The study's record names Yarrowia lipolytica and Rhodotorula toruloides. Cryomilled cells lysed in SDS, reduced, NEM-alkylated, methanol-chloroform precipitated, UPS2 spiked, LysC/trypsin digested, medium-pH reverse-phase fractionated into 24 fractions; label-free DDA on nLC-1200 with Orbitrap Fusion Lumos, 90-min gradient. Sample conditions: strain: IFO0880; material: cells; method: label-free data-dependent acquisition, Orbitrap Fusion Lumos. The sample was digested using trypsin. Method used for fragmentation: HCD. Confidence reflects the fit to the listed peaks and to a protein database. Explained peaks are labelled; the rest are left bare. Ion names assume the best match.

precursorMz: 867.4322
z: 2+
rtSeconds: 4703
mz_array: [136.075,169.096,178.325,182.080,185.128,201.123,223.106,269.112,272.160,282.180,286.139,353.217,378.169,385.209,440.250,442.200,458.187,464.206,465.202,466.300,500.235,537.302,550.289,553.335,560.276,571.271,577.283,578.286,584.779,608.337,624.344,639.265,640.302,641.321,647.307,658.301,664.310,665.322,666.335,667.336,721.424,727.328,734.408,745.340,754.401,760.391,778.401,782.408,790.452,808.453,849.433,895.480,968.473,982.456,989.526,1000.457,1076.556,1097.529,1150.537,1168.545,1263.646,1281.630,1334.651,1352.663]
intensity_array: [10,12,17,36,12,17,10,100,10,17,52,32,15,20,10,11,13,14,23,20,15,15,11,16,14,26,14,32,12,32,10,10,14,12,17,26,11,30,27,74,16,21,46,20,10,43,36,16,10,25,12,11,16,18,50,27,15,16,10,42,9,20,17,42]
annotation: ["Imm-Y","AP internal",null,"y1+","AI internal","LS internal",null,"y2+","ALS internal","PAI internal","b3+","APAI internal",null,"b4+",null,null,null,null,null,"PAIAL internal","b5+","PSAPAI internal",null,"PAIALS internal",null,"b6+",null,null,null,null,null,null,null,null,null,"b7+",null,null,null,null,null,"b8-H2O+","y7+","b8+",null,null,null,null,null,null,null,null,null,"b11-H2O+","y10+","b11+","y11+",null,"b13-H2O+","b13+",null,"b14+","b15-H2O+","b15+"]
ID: GDIVDASSPSAPAIALSY
Match confidence: secure, 99%
Also possible: n/a
Elemental formula: C76H120N18O28 | Theoretical neutral mass: 1732.8519 Da | Backbone bonds with an ion: 12 of 17 | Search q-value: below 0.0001 | Residues whose order the peaks leave open: G1-I3, P9-A11, P12-A13